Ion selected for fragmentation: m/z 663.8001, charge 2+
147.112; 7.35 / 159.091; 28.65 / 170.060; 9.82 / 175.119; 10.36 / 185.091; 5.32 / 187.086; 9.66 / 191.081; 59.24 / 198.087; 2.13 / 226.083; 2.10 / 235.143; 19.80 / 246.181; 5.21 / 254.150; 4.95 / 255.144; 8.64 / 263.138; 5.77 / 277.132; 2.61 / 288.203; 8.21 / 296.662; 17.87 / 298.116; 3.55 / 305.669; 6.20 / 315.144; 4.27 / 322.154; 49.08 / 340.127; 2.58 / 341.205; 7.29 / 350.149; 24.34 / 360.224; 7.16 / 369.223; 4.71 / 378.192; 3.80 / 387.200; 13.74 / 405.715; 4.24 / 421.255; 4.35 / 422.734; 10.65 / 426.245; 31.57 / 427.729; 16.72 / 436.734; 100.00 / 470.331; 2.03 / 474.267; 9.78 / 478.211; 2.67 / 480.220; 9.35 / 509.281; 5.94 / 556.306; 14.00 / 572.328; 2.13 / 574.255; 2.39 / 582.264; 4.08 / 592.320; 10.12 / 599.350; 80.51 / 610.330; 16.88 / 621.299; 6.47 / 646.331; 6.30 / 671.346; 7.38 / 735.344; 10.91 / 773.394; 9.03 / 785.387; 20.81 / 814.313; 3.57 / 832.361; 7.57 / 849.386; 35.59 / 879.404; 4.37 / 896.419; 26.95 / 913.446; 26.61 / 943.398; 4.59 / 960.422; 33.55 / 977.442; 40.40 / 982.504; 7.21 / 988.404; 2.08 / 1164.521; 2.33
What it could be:
  YWQNNM[Oxidation]NNVK (prob. 99%)
Modified residues: oxidation on M6
Precursor mass error: +2.5 ppm
Explained intensity: 36%
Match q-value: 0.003
Precursor neutral mass: 1325.586 Da
Residues whose order the peaks leave open: none
Explained peaks: 147.112 y1, 159.091 immonium W, 246.181 y2, 322.154 a2, 350.149 b2, 360.224 y3, 474.267 y4, 478.211 b3, 582.264 y9^2, 621.299 y5, 671.346 y6-64, 735.344 y6, 785.387 y7-64, 832.361 y7-17, 849.386 y7, 913.446 y8-64, 960.422 y8-17, 977.442 y8

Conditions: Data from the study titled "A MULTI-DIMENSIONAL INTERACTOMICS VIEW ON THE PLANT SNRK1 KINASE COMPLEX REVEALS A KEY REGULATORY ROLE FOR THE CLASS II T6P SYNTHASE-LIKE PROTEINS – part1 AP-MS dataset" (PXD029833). The material is from Arabidopsis thaliana. The peptides come from proteins digested with trypsin.